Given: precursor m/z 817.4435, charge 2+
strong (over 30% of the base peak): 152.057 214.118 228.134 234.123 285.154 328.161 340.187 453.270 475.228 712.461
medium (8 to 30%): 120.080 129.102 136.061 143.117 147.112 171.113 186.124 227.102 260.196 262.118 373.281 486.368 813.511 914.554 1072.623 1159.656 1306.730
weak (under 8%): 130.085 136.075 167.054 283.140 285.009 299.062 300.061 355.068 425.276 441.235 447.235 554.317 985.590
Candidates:
1. [Carbamyl]-GLNFSSATTPELLLK (0.99)
Chemical formula: C73H120N18O24 | Theoretical neutral mass: 1632.8723 Da | Error: +0.1 ppm | Intensity explained: 80% | Protein match: Cytoplasmic dynein 1 heavy chain 1 (DYNC1H1, Q14204) | Location: 2619-2633 | Precursor neutral mass: 1632.872 Da | Order not fixed by the main ion series: G1-L2, P10-E11
Assigned peaks: [(120.080, "imm(F)"), (129.102, "y1-H2O"), (130.085, "y1-NH3"), (147.112, "y1"), (186.124, "a2"), (214.118, "b2"), (227.102, "int(PE)"), (228.134, "int(LN)"), (234.123, "int(NF-CO)"), (260.196, "y2"), (262.118, "int(NF)"), (328.161, "b3"), (340.187, "int(PEL)"), (373.281, "y3"), (441.235, "int(TPEL)"), (447.235, "a4"), (453.270, "int(PELL)"), (475.228, "b4"), (486.368, "y4"), (712.461, "y6"), (813.511, "y7"), (914.554, "y8"), (985.590, "y9"), (1072.623, "y10"), (1159.656, "y11"), (1306.730, "y12")]

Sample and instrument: In terms of species, the sample is from Homo sapiens. Experimental condition: material: lung tissue; clinical group: lung squamous cell carcinoma tumor; method: label-free LC-MS/MS, Q Exactive, basic reversed-phase fractionation; fraction: bRPLC fraction 05. The data were collected using HCD fragmentation.